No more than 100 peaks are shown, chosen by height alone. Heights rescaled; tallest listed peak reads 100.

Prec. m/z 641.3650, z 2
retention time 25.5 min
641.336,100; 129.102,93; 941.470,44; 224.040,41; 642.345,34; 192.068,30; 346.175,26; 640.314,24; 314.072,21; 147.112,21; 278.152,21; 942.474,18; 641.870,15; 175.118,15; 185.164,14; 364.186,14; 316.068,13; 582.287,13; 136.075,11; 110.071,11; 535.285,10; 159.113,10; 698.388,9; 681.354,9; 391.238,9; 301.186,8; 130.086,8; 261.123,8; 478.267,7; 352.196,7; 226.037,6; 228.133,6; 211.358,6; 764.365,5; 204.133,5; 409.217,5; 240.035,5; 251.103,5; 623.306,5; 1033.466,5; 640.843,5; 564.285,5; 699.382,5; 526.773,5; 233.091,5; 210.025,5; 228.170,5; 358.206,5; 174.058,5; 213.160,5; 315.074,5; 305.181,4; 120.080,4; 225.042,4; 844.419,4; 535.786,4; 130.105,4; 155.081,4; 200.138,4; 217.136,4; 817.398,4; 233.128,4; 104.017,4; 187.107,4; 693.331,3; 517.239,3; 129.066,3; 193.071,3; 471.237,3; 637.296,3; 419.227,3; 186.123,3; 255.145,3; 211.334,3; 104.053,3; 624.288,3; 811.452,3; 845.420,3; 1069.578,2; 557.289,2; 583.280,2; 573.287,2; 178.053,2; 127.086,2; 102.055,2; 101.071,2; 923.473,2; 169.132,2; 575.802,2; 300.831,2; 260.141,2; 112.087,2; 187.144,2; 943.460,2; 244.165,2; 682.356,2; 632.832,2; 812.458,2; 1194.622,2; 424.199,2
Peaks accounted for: 147.112 -> y1 | 204.133 -> y2 | 305.181 -> y3 | 582.287 -> y6 | 681.354 -> y7 | 844.419 -> y8 | 941.470 -> y9 | 471.237 -> y9++ | 535.285 -> y10++ | 213.160 -> b2 | 129.102 -> y1-H2O | 130.086 -> y1-NH3 | 186.123 -> y2-H2O | 187.107 -> y2-NH3 | 526.773 -> y10-NH3++ | 185.164 -> a2 | 637.296 -> int PYVGGY | 136.075 -> immonium Y | 130.105 -> y1-H2O isotope | 535.786 -> y10++ isotope | 682.356 -> y7 isotope | 845.420 -> y8 isotope | 942.474 -> y9 isotope
Candidate sequences:
  LVKPYVGGYTGK (99%)
PTMs: none; Elemental formula: C61H96N14O16; Monoisotopic mass: 1280.7129 Da; Mass error: +2.0 ppm; Matched intensity: 32%; Bonds covered: 8 of 11; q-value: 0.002; Residues the ladder does not order: L1-V2, G7-Y9

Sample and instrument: Enzyme used for proteolysis: trypsin. Recorded on Q Exactive HF.